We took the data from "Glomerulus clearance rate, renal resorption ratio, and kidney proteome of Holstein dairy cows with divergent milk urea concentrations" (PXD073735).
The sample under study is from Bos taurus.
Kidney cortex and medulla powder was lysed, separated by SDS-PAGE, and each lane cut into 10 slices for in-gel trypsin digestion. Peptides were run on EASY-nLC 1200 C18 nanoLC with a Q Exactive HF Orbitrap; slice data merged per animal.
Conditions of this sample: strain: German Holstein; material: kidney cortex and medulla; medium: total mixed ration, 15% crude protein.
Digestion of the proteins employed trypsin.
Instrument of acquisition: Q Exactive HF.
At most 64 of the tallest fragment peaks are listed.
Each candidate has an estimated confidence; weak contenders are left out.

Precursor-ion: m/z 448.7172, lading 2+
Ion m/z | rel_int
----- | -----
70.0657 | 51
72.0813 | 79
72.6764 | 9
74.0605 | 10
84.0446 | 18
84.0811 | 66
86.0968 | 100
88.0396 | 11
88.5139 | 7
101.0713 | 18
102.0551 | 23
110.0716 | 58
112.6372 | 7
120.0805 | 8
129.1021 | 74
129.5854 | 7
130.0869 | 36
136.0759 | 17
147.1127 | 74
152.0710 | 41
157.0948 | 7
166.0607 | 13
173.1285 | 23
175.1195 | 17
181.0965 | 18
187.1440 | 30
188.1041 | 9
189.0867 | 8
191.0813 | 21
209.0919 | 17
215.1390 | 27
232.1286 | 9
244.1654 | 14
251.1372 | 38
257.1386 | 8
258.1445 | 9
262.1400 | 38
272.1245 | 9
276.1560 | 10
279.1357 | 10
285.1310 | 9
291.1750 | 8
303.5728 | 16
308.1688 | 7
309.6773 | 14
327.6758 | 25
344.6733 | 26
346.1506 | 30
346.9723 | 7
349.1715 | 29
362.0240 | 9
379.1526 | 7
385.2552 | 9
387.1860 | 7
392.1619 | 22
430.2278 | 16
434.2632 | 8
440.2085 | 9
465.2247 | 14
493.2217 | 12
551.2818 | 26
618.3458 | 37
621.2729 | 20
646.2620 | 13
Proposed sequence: [Gln->pyro-Glu]-QPHFQEK - 98%
Elemental formula: C41H57N11O12
Theoretical neutral mass: 895.4188 Da
Bond coverage: 5 of 6
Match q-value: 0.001
From protein: SEC23-interacting protein (SEC23IP, A0AAA9TNE8)
Protein positions: 581-587
Protein's organism: Bos taurus
Measured neutral mass: 895.420 Da
Residues whose order the peaks leave open: Q1-P2
Peak identities: 70.0657 = immonium P, 84.0446 = a1, 84.0811 = immonium K-NH3, 101.0713 = immonium Q, 102.0551 = immonium E, 110.0716 = immonium H, 120.0805 = immonium F, 129.1021 = y1-H2O, 130.0869 = y1-NH3, 147.1127 = y1, 181.0965 = a2, 191.0813 = b2-H2O, 209.0919 = b2, 258.1445 = y2-H2O, 276.1560 = y2, 344.6733 = y5^2+, 346.1506 = b3, 387.1860 = y3-NH3, 465.2247 = a4, 493.2217 = b4, 551.2818 = y4, 621.2729 = b5